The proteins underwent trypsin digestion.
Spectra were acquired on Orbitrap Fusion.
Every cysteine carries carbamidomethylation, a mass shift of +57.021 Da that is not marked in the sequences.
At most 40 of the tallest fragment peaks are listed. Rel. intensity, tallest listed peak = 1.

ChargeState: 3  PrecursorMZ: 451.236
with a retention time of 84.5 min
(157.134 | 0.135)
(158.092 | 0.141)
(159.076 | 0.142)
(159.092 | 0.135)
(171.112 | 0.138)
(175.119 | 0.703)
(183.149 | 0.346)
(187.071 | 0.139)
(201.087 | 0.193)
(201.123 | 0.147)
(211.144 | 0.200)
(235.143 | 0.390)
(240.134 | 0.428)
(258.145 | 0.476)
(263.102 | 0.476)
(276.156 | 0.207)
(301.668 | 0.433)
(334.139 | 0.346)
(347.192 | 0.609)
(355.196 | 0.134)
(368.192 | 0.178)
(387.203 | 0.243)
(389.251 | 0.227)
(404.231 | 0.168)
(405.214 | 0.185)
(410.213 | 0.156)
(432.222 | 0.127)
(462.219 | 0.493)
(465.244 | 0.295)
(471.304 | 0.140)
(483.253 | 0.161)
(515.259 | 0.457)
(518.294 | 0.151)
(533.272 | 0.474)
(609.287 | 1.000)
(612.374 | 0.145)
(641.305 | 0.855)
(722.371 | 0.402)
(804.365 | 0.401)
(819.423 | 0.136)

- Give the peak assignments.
  276.156 y2+ +EK; 347.192 y3+ +A; 462.219 y4+ +D; 609.287 y5+ +F; 722.371 y6+ +L; 819.423 y7+ +P; 410.213 y7++; 258.145 b2+ +EK; 533.272 b5+ +GAF; 240.134 b2-H2O+; 368.192 b4-H2O+; 515.259 b5-H2O+; 159.076 internal DA-CO; 183.149 internal PL-CO; 187.071 internal DA; 201.087 internal AE; 211.144 internal PL; 263.102 internal FD; 334.139 internal FDA; 404.231 internal KGAF

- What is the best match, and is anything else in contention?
  EKGAFPLFDAEK
Match confidence: confident

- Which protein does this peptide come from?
  Vitamin B12-dependent ribonucleotide reductase (SPO3194, Q5LNK9, Ruegeria pomeroyi), residues 388 to 399.

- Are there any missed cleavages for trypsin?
  Missed sites: 1, after K2.

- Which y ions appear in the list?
  y2, y3, y4, y5, y6 and y7.

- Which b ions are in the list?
  b2 and b5.